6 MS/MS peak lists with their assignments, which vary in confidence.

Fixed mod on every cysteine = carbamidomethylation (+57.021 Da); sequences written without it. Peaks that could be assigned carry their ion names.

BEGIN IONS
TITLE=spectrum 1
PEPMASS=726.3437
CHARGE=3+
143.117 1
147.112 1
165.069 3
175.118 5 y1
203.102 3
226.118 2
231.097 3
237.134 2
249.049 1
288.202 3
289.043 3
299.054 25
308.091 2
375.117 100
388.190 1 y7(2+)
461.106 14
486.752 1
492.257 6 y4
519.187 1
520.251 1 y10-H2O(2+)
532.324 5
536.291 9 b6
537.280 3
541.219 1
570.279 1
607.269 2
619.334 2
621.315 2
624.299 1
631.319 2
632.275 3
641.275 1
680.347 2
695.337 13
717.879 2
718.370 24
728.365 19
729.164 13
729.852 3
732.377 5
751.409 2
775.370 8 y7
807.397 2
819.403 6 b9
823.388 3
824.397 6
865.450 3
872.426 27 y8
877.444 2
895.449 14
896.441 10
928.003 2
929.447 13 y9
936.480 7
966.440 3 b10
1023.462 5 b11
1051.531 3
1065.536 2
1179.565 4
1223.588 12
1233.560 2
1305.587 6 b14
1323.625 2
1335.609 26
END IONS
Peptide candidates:
1. RGPPGAPGEM[Oxidation]GPQGPPGEP[Oxidation]GFR: 0.35
2. none of these: 0.65
Measured neutral mass: 2176.009 Da

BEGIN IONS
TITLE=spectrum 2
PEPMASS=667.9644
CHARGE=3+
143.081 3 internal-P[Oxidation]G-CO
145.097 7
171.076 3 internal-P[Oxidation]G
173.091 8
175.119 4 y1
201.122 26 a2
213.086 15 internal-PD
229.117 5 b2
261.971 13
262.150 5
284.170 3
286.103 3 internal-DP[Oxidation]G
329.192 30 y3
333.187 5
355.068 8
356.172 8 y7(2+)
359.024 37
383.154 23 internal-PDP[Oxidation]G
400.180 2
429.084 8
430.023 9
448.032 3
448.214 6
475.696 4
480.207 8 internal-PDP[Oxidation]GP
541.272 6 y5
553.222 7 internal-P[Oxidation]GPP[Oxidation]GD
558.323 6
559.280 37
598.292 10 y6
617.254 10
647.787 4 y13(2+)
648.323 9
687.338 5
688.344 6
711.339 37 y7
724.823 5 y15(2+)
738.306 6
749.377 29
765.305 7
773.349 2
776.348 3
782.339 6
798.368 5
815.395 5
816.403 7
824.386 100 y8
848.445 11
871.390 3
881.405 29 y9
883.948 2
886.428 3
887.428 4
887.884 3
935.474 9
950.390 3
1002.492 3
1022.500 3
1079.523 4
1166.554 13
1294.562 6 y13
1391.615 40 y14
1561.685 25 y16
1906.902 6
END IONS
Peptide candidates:
1. DIPDP[Oxidation]GPP[Oxidation]GDQGP[Oxidation]P[Oxidation]GPDGPR: 0.60
2. DIP[Oxidation]DPGPP[Oxidation]GDQGP[Oxidation]P[Oxidation]GPDGPR: 0.10
3. none of these: 0.30
These differ only in where the modification sits.
Measured neutral mass: 2000.871 Da

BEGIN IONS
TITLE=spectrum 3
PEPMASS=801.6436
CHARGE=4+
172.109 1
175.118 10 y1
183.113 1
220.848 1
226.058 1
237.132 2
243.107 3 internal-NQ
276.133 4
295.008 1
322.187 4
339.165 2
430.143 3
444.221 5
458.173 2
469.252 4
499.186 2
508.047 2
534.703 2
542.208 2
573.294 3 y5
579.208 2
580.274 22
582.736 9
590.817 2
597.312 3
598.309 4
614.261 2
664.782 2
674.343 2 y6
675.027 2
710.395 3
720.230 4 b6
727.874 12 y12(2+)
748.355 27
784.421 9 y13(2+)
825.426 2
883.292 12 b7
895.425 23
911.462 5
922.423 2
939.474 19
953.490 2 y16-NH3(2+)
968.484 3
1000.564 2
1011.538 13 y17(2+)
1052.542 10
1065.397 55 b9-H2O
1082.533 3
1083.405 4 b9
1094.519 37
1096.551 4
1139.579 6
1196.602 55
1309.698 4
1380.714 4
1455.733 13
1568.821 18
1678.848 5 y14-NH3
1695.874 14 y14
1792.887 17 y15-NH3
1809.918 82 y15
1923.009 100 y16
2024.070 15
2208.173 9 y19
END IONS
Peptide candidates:
1. M[Oxidation]PCAEDYLSVVLNQLCVLHEK[Methyl]TPVSDR: 0.60
2. M[Oxidation]PCAEDYLSVVLNQLCVLHE[Methyl]KTPVSDR: 0.20
3. MP[Oxidation]CAEDYLSVVLNQLCVLHE[Methyl]KTPVSDR: 0.05
These differ only in where the modification sits.
Measured neutral mass: 3202.545 Da

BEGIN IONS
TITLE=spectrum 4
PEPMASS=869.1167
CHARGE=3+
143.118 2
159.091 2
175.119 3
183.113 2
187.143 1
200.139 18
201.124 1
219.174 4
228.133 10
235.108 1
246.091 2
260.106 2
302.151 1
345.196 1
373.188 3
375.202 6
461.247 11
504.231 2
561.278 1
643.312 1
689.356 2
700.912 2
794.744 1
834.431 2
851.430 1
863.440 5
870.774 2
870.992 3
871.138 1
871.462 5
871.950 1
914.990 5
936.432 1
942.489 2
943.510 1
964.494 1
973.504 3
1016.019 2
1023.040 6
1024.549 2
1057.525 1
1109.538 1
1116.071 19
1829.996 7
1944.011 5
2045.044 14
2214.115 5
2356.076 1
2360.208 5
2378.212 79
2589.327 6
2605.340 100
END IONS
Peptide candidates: no reliable match
Measured neutral mass: 2604.328 Da

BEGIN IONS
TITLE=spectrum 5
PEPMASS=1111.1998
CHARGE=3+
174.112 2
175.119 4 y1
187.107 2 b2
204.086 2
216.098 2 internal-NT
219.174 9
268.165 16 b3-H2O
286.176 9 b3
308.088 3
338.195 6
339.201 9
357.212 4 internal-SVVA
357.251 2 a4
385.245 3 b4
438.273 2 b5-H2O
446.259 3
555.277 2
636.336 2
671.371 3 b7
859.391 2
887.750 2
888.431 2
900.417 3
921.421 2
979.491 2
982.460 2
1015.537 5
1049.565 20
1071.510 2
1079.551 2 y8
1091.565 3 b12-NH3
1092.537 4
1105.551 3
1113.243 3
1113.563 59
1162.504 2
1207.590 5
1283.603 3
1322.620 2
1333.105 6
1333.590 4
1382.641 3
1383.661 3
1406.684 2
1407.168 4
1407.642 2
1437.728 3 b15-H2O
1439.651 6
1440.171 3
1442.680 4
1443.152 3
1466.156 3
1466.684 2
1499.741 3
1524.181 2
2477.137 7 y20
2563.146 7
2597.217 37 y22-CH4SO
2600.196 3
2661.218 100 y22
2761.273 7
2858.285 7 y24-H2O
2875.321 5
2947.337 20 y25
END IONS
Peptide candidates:
1. VSVVANTPSGPVEAFDFDEYQPEM[Oxidation]LEK[Methyl]FR: 0.25
2. VSVVANTPSGPVEAFDFDEYQPEM[Oxidation]LE[Methyl]KFR: 0.05
3. VSVVANTPSGPVEAFDFDEYQPE[Methyl]M[Oxidation]LEKFR: 0.05
4. none of these: 0.65
These differ only in where the modification sits.
Measured neutral mass: 3330.578 Da

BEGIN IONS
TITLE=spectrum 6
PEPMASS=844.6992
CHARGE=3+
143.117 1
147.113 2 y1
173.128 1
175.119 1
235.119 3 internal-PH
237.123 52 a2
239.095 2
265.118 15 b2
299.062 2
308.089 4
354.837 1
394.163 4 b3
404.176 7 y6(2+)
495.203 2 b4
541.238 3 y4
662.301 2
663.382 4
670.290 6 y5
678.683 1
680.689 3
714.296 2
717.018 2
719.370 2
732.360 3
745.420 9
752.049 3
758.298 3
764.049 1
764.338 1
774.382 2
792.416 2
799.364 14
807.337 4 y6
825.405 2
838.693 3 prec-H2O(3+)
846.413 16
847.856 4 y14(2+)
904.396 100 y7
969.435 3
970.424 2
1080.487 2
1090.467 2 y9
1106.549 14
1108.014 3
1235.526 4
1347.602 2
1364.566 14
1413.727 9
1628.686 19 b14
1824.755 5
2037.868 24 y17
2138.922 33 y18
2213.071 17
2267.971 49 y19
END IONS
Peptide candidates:
1. TYETTLEK[Methyl]CCAAADPHECYAK: 0.80
2. none of these: 0.20
Measured neutral mass: 2531.076 Da

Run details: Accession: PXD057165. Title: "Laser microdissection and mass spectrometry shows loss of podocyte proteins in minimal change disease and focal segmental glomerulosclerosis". Sample species: Homo sapiens. Proteins were digested with trypsin. Note that the instrument was Q Exactive.